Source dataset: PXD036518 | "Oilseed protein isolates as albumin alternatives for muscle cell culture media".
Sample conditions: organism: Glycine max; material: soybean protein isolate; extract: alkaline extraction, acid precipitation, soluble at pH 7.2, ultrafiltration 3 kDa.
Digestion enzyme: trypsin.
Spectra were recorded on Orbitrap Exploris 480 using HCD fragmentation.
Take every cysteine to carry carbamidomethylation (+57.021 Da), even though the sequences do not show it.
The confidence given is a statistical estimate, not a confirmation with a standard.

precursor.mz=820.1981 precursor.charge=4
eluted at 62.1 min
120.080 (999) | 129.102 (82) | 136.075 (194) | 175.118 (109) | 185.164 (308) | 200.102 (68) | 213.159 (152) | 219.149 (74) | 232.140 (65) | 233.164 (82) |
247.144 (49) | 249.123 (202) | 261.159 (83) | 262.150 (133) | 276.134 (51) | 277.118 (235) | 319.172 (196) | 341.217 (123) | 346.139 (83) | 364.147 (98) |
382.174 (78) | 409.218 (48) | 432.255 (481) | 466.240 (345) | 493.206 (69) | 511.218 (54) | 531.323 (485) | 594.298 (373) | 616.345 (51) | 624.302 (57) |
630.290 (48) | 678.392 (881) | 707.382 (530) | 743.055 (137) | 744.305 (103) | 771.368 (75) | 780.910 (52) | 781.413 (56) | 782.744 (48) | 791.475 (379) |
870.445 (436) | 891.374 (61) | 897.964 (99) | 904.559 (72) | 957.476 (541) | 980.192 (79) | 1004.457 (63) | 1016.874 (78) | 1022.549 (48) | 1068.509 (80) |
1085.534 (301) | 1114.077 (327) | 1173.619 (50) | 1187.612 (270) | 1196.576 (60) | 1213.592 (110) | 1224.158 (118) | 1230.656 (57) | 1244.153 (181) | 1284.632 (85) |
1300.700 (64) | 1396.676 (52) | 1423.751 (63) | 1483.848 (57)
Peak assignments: y1 (175.118), y2 (232.140), y3 (319.172), y4 (432.255), y5 (531.323), y6 (678.392), y7 (791.475), y8 (904.559), y13 (1423.751), y14^2 (780.910), y16^2 (897.964), y22^2 (1224.158), y27^3 (1022.549), b2 (213.159), b3 (341.217), b5 (616.345), b13 (1483.848), b20^2 (1114.077), b20^3 (743.055), b21^2 (1187.612), b22^2 (1244.153), b23^2 (1300.700), a2 (185.164), int FV-CO (219.149), int FL-CO (233.164), int FV (247.144), int FL (261.159), int QF (276.134), immonium F (120.080), y14^2 iso1 (781.413)
Ranking: {"IVQFQSKPN[Deamidated]TILLPHHADADFLLFVLSGR": "85%"}
Calculated mass: 3276.7659 Da
Explained intensity: 55%
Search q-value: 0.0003
Measured neutral mass: 3276.763 Da
Order not fixed by the main ion series: I1-V2, F4-Q5, S6-K7, P8-L13, P14-H15, A17-D20